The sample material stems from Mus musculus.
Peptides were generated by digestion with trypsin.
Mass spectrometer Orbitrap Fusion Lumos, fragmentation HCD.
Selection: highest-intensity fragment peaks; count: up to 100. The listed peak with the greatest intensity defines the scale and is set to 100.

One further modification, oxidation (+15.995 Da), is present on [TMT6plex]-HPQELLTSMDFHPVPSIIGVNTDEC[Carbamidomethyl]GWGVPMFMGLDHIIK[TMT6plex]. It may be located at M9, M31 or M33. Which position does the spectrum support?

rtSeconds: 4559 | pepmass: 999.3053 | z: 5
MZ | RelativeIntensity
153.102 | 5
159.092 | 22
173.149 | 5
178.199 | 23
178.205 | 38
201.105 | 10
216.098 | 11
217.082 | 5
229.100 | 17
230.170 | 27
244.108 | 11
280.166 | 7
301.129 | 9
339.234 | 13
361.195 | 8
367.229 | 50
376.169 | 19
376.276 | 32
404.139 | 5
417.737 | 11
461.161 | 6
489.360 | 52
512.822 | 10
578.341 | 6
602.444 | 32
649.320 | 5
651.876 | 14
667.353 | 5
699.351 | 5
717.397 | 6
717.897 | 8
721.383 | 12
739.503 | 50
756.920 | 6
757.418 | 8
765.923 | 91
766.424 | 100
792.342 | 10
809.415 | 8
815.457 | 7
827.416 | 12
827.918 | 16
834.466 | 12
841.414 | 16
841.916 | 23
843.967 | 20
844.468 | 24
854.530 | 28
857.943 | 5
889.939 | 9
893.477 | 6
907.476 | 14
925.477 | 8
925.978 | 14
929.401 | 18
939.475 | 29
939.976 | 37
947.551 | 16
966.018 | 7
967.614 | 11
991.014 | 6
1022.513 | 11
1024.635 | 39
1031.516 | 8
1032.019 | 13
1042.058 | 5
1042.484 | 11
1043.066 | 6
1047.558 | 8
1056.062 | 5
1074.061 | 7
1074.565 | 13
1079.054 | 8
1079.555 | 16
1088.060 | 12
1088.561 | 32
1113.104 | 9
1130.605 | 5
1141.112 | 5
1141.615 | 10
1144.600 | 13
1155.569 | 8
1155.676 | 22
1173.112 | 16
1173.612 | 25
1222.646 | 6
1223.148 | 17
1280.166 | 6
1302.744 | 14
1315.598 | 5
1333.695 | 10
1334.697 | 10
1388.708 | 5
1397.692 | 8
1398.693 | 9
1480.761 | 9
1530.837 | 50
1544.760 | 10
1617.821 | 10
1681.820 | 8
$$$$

The location is M9: [TMT6plex]-HPQELLTSM[Oxidation]DFHPVPSIIGVNTDEC[Carbamidomethyl]GWGVPMFMGLDHIIK[TMT6plex]. Putting the modification on M9 matches y11²⁺ at 765.923, b14²⁺ at 939.475 and y11 at 1530.837; putting it on M31 does not. Ion(s) y11²⁺ at 765.923, b14²⁺ at 939.475 and y11 at 1530.837: match for M9, no match for M33.

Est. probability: 0.99
Identified fragments:
  159.092 imm W
  201.105 internal PM-CO
  216.098 internal NT
  217.082 internal TD
  229.100 internal PM
  230.170 whole tag
  244.108 internal GW
  301.129 internal GWG
  339.234 a1
  361.195 b4²⁺
  367.229 b1
  376.169 internal PMF
  376.276 y1
  404.139 internal C[Carbamidomethyl]GW
  417.737 b5²⁺
  461.161 internal C[Carbamidomethyl]GWG
  489.360 y2
  512.822 y7²⁺
  578.341 y8²⁺
  602.444 y3
  651.876 y9²⁺
  699.351 b10²⁺
  717.397 y10²⁺
  717.897 y10²⁺ M+1
  721.383 b4
  739.503 y4
  756.920 y11-H2O²⁺
  757.418 y11-H2O²⁺ M+1
  765.923 y11²⁺
  766.424 y11²⁺ M+1
  815.457 y12²⁺
  834.466 b5
  841.414 b12²⁺
  841.916 b12²⁺ M+1
  843.967 y13²⁺
  844.468 y13²⁺ M+1
  854.530 y5
  889.939 b13²⁺
  925.477 b23³⁺
  939.475 b14²⁺
  939.976 b14²⁺ M+1
  947.551 b6
  967.614 y6
  1022.513 b16-H2O²⁺
  1024.635 y7
  1031.516 b16²⁺
  1032.019 b16²⁺ M+1
  1079.054 b17-H2O²⁺
  1079.555 b17-NH3²⁺
  1088.060 b17²⁺
  1144.600 b18²⁺
  1155.676 y8
  1173.112 b19²⁺
  1173.612 b19²⁺ M+1
  1222.646 b20²⁺
  1302.744 y9
  1333.695 b10-CH4SO
  1334.697 b10-CH4SO M+1
  1397.692 b10
  1398.693 b10 M+1
  1480.761 b11-CH4SO
  1530.837 y11
  1544.760 b11
  1617.821 b12-CH4SO
  1681.820 b12